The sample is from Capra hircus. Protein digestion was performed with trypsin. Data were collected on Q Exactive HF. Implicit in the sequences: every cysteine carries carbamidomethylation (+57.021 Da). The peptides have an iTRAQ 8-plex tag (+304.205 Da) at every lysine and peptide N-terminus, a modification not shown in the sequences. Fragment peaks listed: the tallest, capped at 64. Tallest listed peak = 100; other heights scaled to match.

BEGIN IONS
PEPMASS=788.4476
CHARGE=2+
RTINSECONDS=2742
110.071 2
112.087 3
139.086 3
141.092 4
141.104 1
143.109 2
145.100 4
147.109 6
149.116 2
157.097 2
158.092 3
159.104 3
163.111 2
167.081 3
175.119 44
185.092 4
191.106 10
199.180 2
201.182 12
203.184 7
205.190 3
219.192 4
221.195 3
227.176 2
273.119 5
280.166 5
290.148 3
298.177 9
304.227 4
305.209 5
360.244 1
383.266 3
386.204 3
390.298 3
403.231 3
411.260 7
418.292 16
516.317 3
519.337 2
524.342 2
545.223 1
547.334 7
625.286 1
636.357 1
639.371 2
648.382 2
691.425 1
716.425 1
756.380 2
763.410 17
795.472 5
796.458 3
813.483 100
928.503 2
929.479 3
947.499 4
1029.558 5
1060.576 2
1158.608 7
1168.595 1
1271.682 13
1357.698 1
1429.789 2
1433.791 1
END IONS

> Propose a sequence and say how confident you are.
1) LETDPSIIIDR (99%)

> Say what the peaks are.
175.119 -> y1 | 290.148 -> y2 | 403.231 -> y3 | 516.317 -> y4 | 716.425 -> y6 | 813.483 -> y7 | 928.503 -> y8 | 1029.558 -> y9 | 1158.608 -> y10 | 418.292 -> b1 | 547.334 -> b2 | 648.382 -> b3 | 763.410 -> b4 | 947.499 -> b6 | 1060.576 -> b7 | 158.092 -> y1-NH3 | 273.119 -> y2-NH3 | 386.204 -> y3-NH3 | 795.472 -> y7-H2O | 796.458 -> y7-NH3 | 929.479 -> b6-H2O | 390.298 -> a1 | 519.337 -> a2 | 157.097 -> internal PS-CO | 167.081 -> internal PS-H2O | 185.092 -> internal PS | 199.180 -> internal II-CO | 227.176 -> internal II | 280.166 -> internal PSI-H2O | 298.177 -> internal PSI | 411.260 -> internal PSII | 524.342 -> internal PSIII | 639.371 -> internal PSIIID | 112.087 -> immonium R-NH3

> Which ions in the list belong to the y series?
y1, y2, y3, y4, y6, y7, y8, y9 and y10.

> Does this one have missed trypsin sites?
No missed cleavages.

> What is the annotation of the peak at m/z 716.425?
Ion y6 is the peak at m/z 716.425: the last 6 residues (SIIIDR), charge 1+.

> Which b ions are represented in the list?
b1, b2, b3, b4, b6 and b7.